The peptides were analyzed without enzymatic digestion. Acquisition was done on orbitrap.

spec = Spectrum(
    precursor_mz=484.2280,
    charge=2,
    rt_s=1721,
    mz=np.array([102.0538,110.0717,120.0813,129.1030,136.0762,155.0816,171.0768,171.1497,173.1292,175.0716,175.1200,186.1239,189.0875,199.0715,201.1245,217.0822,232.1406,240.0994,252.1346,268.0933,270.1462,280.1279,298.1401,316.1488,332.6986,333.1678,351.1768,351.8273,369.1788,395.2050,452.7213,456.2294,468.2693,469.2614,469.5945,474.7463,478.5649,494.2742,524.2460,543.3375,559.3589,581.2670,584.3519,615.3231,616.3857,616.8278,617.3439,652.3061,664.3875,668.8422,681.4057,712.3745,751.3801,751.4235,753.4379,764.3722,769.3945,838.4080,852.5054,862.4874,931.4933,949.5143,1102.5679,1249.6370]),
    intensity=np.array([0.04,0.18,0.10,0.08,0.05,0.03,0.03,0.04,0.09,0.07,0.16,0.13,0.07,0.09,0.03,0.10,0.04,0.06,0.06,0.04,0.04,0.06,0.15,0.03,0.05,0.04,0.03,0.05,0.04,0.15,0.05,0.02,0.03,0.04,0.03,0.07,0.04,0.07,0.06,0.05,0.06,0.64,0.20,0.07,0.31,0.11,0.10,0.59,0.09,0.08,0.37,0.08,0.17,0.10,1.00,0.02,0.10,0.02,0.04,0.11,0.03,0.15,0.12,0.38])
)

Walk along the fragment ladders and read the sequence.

At charge 2+, a precursor m/z of 484.2280 gives a neutral mass of 966.441 Da.

y ladder, starting at 19.018 for water plus a proton, read from the C-terminus:
y1 175.1200: +156.1022 = R
y2 232.1406: +57.0206 = G
y3 395.2050: +163.0644 = Y
y4 524.2460: +129.0410 = E
y5 581.2670: +57.0210 = G
y6 652.3061: +71.0391 = A
y7 751.3801: +99.0740 = V
y8 838.4080: +87.0279 = S
Gap from the last y ion to MH+: 129.04 = E

b-ion ladder, read starting at the N-terminus, from a single proton (1.007):
b2 217.0822: +216.0749 = a gap (could be C + L/I, or D + T, or E + S, in either order)
b3 316.1488: +99.0666 = V

The peptide assignment is ESVAGEYGR, for which the calculated mass is 966.441 Da.

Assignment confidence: 99%
Ions assigned: 102.0538 (a1), 136.0762 (immonium Y), 175.1200 (y1), 189.0875 (a2), 199.0715 (b2-18), 217.0822 (b2), 232.1406 (y2), 298.1401 (b3-18), 316.1488 (b3), 369.1788 (b4-18), 395.2050 (y3), 524.2460 (y4), 581.2670 (y5), 652.3061 (y6), 751.3801 (y7), 838.4080 (y8)